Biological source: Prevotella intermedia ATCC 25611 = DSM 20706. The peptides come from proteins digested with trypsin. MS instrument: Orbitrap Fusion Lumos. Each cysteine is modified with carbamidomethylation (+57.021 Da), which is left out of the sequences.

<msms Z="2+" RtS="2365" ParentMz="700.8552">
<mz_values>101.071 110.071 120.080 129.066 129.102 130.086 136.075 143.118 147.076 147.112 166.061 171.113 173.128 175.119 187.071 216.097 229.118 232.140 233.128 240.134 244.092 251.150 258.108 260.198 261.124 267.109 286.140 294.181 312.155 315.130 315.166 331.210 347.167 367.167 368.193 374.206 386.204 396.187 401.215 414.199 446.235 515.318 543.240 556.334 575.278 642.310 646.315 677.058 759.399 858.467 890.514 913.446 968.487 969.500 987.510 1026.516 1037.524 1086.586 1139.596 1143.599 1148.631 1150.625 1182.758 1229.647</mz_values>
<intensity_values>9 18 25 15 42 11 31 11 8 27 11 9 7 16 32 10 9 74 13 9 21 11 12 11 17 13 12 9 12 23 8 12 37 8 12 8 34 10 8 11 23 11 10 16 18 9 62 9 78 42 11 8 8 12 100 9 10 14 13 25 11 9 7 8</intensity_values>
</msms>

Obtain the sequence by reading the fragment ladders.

Precursor at m/z 700.8552 and 2+, hence neutral mass 1399.696 Da.

y ions in order from the C-terminus, measured from water plus a proton (19.018):
y1 175.119: +156.101 = R
y2 232.140: +57.021 = G
y3 347.167: +115.027 = D
y4 446.235: +99.068 = V
y5 575.278: +129.043 = E
y6 646.315: +71.037 = A
y7 759.399: +113.084 = L/I
y8 858.467: +99.068 = V
y9 987.510: +129.043 = E
y10 1086.586: +99.076 = V
y11 1143.599: +57.013 = G
Last y ion to whole peptide (MH+): 257.10 = a gap that may be A + W, or E + Q (this step gives no order)

b ladder as read from the N-terminus, with a proton (1.007) as the base:
b? 129.066: +128.059 = a gap that may be Q, or A + G (this step gives no order)
b? 258.108: +129.042 = E
b? 315.130: +57.022 = G
b? 414.199: +99.069 = V
b? 543.240: +129.041 = E
b? 642.310: +99.070 = V

From these steps alone: [gap 128.059]EGVEVLAEVDGR. Leu and Ile weigh the same, so both are written L.

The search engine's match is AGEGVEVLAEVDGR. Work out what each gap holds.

128.059 = AG (calculated 128.059)
Peptide mass: 1399.694 Da (calculated).

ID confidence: confident, 99%
Ion assignments: y1 = 175.119 | y2 = 232.140 | y3 = 347.167 | y4 = 446.235 | y5 = 575.278 | y6 = 646.315 | y7 = 759.399 | y8 = 858.467 | y9 = 987.510 | y10 = 1086.586 | y11 = 1143.599 | b2 = 129.066 | b3 = 258.108 | b4 = 315.130 | b5 = 414.199 | b6 = 543.240 | b7 = 642.310 | y9-H2O = 969.500 | b5-H2O = 396.187 | a2 = 101.071 | a5 = 386.204 | int. GE = 187.071 | int. VE = 229.118 | int. GEG = 244.092 | int. EGV = 286.140